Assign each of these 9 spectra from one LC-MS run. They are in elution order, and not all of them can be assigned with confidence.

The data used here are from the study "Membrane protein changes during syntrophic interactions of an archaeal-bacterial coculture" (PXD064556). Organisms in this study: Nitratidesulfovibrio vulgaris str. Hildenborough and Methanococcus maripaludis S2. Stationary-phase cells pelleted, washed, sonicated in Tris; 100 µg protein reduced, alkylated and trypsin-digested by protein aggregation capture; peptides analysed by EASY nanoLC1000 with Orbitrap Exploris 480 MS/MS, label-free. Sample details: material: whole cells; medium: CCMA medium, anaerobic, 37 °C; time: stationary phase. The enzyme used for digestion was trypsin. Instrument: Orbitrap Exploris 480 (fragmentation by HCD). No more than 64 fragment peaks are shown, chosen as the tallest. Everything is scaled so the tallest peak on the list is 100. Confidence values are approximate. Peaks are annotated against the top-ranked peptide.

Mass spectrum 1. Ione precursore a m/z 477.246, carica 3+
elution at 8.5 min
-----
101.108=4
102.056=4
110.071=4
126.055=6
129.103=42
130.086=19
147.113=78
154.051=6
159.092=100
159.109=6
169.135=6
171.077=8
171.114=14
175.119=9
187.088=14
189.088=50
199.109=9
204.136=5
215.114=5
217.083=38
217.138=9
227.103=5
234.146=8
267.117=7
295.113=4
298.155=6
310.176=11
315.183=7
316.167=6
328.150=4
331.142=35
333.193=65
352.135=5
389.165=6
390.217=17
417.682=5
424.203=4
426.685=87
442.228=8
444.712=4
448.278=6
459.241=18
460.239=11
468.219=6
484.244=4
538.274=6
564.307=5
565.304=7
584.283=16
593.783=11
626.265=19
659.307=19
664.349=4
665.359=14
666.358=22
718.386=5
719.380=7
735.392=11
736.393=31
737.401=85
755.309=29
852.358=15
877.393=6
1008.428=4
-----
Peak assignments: no ion series assigned
Candidates: unknown

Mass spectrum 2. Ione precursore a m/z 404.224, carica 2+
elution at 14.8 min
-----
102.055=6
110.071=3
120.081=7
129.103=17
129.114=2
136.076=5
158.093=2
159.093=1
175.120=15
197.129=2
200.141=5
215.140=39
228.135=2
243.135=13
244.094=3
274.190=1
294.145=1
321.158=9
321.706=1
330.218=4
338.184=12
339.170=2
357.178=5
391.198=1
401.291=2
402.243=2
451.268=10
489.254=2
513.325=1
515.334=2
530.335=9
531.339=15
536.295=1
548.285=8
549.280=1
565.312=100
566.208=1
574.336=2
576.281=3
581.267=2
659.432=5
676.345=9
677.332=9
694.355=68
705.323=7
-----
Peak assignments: no ion series assigned
Candidates: no peptide assigned

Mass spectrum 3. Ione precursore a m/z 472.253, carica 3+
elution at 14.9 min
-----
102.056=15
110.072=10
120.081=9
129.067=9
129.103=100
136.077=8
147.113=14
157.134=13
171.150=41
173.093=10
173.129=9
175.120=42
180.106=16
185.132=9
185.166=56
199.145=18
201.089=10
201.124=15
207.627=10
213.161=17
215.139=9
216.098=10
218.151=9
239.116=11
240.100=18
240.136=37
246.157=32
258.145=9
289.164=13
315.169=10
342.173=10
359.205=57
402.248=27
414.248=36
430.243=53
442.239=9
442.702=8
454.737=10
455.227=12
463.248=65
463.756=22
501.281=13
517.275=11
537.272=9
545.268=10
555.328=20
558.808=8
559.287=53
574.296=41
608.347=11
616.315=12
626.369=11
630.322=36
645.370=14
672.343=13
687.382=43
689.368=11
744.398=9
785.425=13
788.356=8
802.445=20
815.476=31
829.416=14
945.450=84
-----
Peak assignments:
m/z 175.120: y1
m/z 359.205: y3
m/z 180.106: y3^2+
m/z 517.275: y5
m/z 574.296: y6
m/z 442.239: y4-18
m/z 258.145: a3
Candidates:
- LGDIGNISAGGTPSR (prob. 0.45)

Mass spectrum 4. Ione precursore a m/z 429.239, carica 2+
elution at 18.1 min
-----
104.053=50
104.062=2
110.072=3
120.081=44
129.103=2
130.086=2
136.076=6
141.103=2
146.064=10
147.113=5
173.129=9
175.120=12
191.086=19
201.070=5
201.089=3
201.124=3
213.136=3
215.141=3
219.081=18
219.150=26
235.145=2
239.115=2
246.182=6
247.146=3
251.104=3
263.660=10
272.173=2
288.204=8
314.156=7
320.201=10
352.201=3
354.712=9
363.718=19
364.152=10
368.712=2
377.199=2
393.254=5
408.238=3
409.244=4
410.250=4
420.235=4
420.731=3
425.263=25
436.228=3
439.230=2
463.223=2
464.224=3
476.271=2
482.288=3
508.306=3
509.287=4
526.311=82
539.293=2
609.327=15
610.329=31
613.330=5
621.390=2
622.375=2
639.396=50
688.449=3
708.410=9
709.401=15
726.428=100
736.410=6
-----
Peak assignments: no ion series assigned
Candidates: unassigned

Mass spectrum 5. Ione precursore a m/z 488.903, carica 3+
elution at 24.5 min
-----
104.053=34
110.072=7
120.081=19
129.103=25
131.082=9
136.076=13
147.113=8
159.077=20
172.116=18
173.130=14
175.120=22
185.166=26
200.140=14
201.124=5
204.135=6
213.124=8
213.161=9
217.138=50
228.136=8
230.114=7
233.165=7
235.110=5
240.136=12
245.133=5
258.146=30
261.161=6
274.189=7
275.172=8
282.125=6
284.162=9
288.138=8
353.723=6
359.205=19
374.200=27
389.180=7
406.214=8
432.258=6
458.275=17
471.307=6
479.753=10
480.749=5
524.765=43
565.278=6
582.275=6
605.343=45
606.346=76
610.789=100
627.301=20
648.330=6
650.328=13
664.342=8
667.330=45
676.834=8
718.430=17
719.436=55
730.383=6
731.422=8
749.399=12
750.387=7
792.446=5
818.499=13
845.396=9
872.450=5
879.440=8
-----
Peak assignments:
m/z 175.120: y1
m/z 374.200: y5^2+
m/z 524.765: y8^2+
m/z 582.275: y9^2+
m/z 610.789: y10^2+
m/z 667.330: y11^2+
m/z 245.133: b2
m/z 845.396: y6-17
m/z 217.138: a2
m/z 104.053: Imm-M
Candidates:
- MLGDSVDWTRER (prob. 0.95)
Monoisotopic mass: 1463.6827 Da; Cleavages seen: 6 of 11; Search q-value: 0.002; Order not shown by the fragments: S5-D7, W8-E11

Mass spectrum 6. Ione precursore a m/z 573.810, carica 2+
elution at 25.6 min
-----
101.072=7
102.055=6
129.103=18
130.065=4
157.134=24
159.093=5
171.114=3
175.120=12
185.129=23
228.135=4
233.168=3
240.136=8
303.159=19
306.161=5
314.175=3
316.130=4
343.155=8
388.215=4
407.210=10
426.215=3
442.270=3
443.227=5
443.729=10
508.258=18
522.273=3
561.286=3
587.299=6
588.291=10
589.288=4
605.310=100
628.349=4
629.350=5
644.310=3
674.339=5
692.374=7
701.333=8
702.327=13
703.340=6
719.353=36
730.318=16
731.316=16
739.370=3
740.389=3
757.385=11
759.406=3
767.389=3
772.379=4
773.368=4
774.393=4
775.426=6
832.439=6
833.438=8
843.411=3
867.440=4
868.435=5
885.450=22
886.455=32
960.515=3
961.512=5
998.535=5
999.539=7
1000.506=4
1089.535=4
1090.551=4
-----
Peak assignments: no ion series assigned
Candidates: unassigned
Some peaks fit a peptide that may have been co-isolated: LAEKWEQINPTTMR (3+), giving y1 175.120, b2 185.129, y2 306.161, y3 407.210, y4 508.258, y5 605.310, b5 628.349, y6 719.353, b6 757.385, y7 832.439, b7 885.450, b8 998.535, y9 1089.535

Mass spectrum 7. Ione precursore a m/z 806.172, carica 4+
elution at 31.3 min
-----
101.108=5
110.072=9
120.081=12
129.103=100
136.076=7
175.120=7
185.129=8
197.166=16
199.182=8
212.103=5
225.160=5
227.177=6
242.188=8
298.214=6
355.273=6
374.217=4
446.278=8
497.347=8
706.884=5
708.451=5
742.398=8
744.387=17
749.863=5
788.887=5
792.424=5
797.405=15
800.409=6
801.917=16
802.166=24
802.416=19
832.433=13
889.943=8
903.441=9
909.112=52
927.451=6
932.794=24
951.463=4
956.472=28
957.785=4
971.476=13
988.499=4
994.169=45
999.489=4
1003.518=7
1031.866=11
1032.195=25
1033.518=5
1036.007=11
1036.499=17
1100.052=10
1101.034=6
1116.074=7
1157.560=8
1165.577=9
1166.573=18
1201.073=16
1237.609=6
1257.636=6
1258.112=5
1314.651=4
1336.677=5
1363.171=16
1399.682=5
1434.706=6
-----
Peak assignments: no ion series assigned
Candidates: none found

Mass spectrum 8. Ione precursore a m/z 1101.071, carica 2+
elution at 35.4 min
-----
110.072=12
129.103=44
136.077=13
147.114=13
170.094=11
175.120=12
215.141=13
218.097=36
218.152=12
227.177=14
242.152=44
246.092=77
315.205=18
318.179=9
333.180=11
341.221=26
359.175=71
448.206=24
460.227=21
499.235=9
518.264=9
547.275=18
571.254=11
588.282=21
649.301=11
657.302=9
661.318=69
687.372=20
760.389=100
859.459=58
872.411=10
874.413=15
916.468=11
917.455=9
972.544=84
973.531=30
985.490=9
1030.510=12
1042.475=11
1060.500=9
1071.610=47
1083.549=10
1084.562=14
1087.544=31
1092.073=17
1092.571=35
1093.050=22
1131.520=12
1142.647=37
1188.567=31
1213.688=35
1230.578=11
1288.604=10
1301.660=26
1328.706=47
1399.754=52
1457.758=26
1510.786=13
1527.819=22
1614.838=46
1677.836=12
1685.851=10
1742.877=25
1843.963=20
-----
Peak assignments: no ion series assigned
Candidates: unassigned
Some peaks fit a peptide that may have been co-isolated: NMITGASQADAAVLVVNVDDAK (2+), giving y1 147.114, y2 218.152, b2 246.092, b3 359.175, y4 448.206, y5 547.275, b6 588.282, y6 661.318, y7 760.389, b9 874.413, y10 1071.610, y11 1142.647, b13 1230.578, y13 1328.706, y16 1614.838

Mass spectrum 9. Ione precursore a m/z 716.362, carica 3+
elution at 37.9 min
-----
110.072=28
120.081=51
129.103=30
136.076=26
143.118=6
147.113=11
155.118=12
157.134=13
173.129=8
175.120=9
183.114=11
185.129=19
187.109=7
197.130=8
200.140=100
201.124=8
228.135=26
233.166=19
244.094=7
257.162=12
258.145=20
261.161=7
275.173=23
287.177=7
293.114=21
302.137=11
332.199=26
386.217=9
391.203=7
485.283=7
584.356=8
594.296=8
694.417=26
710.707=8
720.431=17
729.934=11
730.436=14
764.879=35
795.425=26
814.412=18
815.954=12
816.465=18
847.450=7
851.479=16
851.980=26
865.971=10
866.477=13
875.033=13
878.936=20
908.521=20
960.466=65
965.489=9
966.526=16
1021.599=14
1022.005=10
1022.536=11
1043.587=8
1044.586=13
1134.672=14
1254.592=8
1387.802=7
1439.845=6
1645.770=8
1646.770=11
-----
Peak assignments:
m/z 147.113: y1
m/z 275.173: y2
m/z 594.296: y5
m/z 764.879: y12^2+
m/z 814.412: y13^2+
m/z 878.936: y14^2+
m/z 960.466: y15^2+
m/z 228.135: b2
m/z 391.203: b3
m/z 129.103: y1-18
m/z 257.162: y2-18
m/z 258.145: y2-17
m/z 200.140: a2
m/z 120.081: Imm-F
m/z 136.076: Imm-Y
Candidates:
- NIYEVPLRFYEEGFDQK (prob. 0.90)
Monoisotopic mass: 2146.0371 Da; Cleavages seen: 7 of 16; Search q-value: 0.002; Order not shown by the fragments: N1-I2, P6-E12, G13-D15
Another precursor seems to contribute: ALFIAGDAPGVLLIGHQAINR (3+), giving y1 175.120, b2 185.129, b3 332.199, y7 795.425, y9 1021.599, y10 1134.672